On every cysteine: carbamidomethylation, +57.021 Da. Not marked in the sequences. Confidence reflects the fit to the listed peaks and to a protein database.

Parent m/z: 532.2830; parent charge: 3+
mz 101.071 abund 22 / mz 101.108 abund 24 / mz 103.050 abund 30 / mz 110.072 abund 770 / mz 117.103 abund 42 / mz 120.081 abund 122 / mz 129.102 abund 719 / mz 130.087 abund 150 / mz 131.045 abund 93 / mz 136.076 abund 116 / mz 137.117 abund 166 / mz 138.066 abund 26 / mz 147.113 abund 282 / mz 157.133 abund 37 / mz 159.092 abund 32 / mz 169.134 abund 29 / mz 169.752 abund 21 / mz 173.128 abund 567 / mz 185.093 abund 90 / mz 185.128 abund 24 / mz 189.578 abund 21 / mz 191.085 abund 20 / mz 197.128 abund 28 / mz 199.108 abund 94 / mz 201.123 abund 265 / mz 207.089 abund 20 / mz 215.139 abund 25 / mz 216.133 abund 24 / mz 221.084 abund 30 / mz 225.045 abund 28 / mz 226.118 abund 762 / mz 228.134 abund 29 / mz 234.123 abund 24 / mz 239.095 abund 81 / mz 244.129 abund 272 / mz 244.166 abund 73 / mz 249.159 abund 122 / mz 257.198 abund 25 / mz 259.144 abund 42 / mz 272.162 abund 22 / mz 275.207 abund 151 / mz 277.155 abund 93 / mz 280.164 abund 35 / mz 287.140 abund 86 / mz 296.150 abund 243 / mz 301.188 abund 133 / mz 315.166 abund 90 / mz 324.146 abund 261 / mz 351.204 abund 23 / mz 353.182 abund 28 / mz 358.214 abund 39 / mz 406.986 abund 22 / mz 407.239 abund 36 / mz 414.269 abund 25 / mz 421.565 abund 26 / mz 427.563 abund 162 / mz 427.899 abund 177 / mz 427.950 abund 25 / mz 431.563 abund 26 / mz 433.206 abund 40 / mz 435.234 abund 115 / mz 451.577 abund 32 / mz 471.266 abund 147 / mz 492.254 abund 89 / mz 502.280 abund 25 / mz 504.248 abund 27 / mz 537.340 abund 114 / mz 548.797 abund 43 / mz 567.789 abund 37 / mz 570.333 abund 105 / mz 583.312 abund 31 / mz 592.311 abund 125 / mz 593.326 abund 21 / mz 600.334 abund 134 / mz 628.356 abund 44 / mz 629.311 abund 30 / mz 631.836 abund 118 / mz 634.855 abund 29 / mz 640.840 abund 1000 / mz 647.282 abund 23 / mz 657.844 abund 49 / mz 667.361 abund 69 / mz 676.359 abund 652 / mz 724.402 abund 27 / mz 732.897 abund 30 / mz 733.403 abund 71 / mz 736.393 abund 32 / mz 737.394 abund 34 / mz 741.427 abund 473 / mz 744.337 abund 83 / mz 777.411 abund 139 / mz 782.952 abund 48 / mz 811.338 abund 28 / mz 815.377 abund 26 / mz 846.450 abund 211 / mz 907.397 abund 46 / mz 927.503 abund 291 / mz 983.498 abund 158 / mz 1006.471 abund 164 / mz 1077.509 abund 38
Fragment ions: [(101.108, "immonium K"), (103.050, "a1"), (110.072, "immonium H"), (129.102, "y1-18"), (130.087, "y1-17"), (131.045, "b1"), (136.076, "immonium Y"), (147.113, "y1"), (157.133, "internal LA-28"), (173.128, "internal SI-28"), (185.093, "internal PS"), (185.128, "internal LA"), (201.123, "internal SI"), (216.133, "a2"), (226.118, "b2-18"), (244.129, "b2"), (257.198, "y2-18"), (275.207, "y2"), (315.166, "b3"), (427.563, "y11(3+)"), (427.899, "y11(3+) iso1"), (435.234, "internal PSIH"), (492.254, "y8(2+)"), (537.340, "y4"), (548.797, "y9(2+)"), (583.312, "y10-18(2+)"), (592.311, "y10(2+)"), (629.311, "internal PSIHGH"), (631.836, "y11-18(2+)"), (640.840, "y11(2+)"), (667.361, "y12-18(2+)"), (676.359, "y12(2+)"), (732.897, "y13(2+)"), (846.450, "y7"), (983.498, "y8")]
Possible sequences:
1. [+43.0058]-SLAPSIHGHDYVKK (confidence 0.99)
Modified residues: carbamylation on the N-terminus
Calculated mass: 1593.8263 Da
Share of listed intensity explained: 63%
Cleavages seen: 10 of 13
Protein: DNA replication licensing factor MCM3 (MCM3, P25205)

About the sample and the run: The sample originates from Homo sapiens. Recorded for this sample: extract: whole proteome; method: triplex SILAC (light/medium/heavy), basic reversed-phase fractionation, Q Exactive; silac mix: light DMSO, medium lenalidomide 1 uM, heavy lenalidomide 10 uM; fraction: 02. Proteolytic enzyme: trypsin. The spectra were recorded with HCD fragmentation.